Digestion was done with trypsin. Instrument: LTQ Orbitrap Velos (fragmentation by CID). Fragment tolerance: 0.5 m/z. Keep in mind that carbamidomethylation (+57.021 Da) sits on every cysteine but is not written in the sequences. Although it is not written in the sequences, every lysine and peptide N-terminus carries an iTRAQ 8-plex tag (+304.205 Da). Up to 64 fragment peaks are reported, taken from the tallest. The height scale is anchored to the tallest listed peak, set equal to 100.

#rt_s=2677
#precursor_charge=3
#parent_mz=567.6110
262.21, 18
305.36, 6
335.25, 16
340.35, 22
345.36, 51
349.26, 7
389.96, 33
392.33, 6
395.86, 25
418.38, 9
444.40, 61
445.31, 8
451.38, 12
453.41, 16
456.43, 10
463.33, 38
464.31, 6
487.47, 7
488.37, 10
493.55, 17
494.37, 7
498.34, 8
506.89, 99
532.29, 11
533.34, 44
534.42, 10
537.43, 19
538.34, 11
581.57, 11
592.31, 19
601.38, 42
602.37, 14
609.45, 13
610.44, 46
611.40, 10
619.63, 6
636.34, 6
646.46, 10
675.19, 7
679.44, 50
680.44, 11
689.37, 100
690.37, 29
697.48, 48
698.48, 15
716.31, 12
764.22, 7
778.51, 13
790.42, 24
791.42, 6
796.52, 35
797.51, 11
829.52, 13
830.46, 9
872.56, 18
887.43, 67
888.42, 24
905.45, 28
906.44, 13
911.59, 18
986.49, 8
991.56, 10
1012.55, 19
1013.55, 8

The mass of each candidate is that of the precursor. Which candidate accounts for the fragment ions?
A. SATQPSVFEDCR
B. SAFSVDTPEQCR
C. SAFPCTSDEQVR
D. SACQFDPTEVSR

Candidate B: SAFSVDTPEQCR. Series b and y, matched ions: 5 for A, 16 for B, 5 for C and 5 for D.

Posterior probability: 0.99
Peak annotations:
| m/z | ion |
|---|---|
| 335.25 | y2 |
| 345.36 | y5++ |
| 349.26 | b4++ |
| 392.33 | b1 |
| 395.86 | y6++ |
| 453.41 | y7++ |
| 456.43 | b6++ |
| 463.33 | b2 or y3 |
| 506.89 | b7++ |
| 537.43 | y9-H2O++ |
| 592.31 | y4 |
| 610.44 | b3 |
| 611.40 | b3 isotope |
| 646.46 | y11-H2O++ |
| 679.44 | b4-H2O |
| 680.44 | b4-H2O isotope |
| 689.37 | y5 |
| 690.37 | y5 isotope |
| 697.48 | b4 |
| 698.48 | b4 isotope |
| 764.22 | b11++ |
| 778.51 | b5-H2O |
| 790.42 | y6 |
| 791.42 | y6 isotope |
| 796.52 | b5 |
| 797.51 | b5 isotope |
| 905.45 | y7 |
| 906.44 | y7 isotope |
| 911.59 | b6 |
| 986.49 | y8-H2O |
| 1012.55 | b7 |
| 1013.55 | b7 isotope |